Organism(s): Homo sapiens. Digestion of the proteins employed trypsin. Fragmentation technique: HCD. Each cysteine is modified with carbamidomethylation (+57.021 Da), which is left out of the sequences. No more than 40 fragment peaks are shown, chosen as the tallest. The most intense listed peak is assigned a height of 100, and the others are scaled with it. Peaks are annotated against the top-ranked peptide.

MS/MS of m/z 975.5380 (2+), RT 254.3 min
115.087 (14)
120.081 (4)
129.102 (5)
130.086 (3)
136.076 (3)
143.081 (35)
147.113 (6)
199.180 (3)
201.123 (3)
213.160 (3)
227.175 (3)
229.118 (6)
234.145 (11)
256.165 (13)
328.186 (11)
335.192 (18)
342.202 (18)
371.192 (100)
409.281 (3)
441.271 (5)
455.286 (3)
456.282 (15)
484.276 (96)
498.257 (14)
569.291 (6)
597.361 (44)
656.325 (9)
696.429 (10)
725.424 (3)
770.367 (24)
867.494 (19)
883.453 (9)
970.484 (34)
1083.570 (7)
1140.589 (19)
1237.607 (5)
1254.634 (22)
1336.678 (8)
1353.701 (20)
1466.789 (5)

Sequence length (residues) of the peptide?
The peptide has 18 residues.

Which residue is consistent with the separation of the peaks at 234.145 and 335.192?
That is a gap of 101.047, so it matches threonine (T) (residue mass 101.048).

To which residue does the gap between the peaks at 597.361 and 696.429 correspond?
A residue mass of 99.068, that of valine (V), matches the observed gap of 99.068.

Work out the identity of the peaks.
115.087 a1, 129.102 y1-H2O, 130.086 y1-NH3, 136.076 imm Y, 143.081 b1, 147.113 y1, 199.180 int(LI-CO), 201.123 int(IS), 213.160 int(IV), 227.175 int(LI), 229.118 int(LD), 234.145 y2, 256.165 b2, 335.192 y3, 342.202 int(LDL), 371.192 b3, 441.271 int(DLIV), 455.286 int(LDLI), 456.282 a4, 484.276 b4, 498.257 y4, 569.291 y5, 597.361 b5, 656.325 y6, 696.429 b6, 770.367 y7, 867.494 b8, 883.453 y8, 970.484 y9, 1083.570 y10, 1140.589 y11, 1237.607 y12-NH3, 1254.634 y12, 1336.678 y13-NH3, 1353.701 y13, 1466.789 y14

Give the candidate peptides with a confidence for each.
{"[Carbamyl]-VLDLIVNGISINSAYTSK": 0.99}

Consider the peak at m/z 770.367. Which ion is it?
You are looking at y7 at m/z 770.367, which corresponds to the last 7 residues (NSAYTSK), charge 1+.

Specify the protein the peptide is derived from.
Plasma membrane calcium-transporting ATPase 4 (ATP2B4, P23634), residues 500 to 517.

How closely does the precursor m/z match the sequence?
The calculated m/z comes out at 975.5308, for an error of +7.4 ppm.